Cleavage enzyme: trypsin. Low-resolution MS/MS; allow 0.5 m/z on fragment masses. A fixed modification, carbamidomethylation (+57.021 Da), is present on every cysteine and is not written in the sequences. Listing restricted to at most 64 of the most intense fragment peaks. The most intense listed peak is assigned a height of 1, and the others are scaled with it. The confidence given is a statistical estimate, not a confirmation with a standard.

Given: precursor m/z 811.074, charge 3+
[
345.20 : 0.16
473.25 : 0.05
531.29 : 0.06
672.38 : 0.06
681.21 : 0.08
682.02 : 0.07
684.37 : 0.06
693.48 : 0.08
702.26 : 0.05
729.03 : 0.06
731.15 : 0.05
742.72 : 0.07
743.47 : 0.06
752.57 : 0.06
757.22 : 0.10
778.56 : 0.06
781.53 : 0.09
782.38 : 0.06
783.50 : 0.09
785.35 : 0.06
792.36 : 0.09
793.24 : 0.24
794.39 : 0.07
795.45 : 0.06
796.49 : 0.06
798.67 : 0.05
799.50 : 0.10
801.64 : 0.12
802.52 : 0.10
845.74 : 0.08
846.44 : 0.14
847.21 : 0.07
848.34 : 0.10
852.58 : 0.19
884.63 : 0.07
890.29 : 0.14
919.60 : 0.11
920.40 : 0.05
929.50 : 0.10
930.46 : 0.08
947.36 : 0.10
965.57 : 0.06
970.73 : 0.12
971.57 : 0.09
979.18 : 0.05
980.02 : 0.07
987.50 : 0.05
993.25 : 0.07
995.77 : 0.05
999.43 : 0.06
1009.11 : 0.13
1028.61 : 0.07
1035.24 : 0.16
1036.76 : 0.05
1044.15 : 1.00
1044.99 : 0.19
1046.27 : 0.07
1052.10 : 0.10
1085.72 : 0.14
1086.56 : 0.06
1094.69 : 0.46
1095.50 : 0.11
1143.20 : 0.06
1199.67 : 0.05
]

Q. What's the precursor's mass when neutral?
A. Neutral mass: 2430.200 Da; formula: (m/z − 1.00728) × 3.

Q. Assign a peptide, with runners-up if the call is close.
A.
* KDEESLTPVTVWVVCDVETPK - 99%

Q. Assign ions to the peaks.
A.
m/z 345.20: y3
m/z 693.48: b12(2+)
m/z 702.26: b6
m/z 783.50: b14-18(2+)
m/z 785.35: b7-18
m/z 792.36: b14(2+)
m/z 848.34: y7
m/z 929.50: y8-18
m/z 947.36: y8
m/z 965.57: y17(2+)
m/z 970.73: b17-18(2+)
m/z 999.43: b9
m/z 1035.24: b18-18(2+)
m/z 1044.15: b18(2+)
m/z 1085.72: b19-18(2+) or y19-18(2+)
m/z 1094.69: y19(2+) or b19(2+)
m/z 1199.67: b11

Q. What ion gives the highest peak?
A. The peak at m/z 1044.15 is assigned to b18(2+), which represents the first 18 residues (KDEESLTPVTVWVVCDVE), charge 2+.